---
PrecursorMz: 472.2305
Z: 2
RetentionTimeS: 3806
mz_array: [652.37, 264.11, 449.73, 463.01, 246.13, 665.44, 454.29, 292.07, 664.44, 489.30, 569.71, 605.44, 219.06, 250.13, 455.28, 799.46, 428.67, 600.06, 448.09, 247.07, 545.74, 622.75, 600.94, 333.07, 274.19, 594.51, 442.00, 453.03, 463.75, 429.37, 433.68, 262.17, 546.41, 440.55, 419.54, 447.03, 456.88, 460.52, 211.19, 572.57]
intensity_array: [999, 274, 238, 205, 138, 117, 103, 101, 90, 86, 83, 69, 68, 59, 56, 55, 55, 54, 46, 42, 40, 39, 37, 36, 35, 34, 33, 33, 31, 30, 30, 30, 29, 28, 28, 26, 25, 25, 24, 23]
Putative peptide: [Carbamidomethyl]-SFYNLDK (moderate)
Labelled peaks:
262.17  y2
264.11  a2
274.19  b2-H2O
292.07  b2
455.28  b3
489.30  y4
652.37  y5
664.44  b5-H2O
665.44  b5-NH3
799.46  y6

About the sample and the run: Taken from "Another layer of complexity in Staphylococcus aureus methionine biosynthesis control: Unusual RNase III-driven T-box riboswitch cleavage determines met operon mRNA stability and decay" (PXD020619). In terms of species, the sample is from Staphylococcus aureus subsp. aureus str. Newman. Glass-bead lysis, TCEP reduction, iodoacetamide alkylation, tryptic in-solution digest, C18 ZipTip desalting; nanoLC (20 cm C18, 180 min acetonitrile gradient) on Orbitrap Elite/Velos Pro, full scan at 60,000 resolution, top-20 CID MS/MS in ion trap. For digestion, trypsin was used. For these spectra the fragmentation method was CID. The fragment scans are low resolution (about ±0.5 m/z).